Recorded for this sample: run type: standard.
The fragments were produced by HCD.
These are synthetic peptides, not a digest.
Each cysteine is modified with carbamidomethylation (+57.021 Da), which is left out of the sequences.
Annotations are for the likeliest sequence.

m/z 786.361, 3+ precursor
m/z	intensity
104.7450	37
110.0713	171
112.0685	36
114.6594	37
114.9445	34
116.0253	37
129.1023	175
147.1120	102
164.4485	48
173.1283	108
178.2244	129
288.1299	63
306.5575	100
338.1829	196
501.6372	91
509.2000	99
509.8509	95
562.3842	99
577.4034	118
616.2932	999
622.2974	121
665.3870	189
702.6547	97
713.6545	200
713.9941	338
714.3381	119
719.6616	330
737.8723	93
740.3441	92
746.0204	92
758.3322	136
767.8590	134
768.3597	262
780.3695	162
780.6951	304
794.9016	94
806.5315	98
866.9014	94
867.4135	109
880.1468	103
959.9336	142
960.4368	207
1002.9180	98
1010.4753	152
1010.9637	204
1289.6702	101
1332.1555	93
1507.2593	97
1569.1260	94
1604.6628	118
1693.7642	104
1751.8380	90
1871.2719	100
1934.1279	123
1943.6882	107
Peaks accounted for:
1604.6628 → y13
866.9014 → y14^2 +K
959.9336 → y16^2 +GE
338.1829 → b3 +SIH
758.3322 → b13-17^2
173.1283 → a2
780.3695 → parent-18^3
780.6951 → parent-17^3
110.0713 → Imm-H
960.4368 → y16^2 isotope
Sequences that fit:
  SIHTGEKPYTCEECGKAFSR, weak
Precursor neutral mass: 2356.061 Da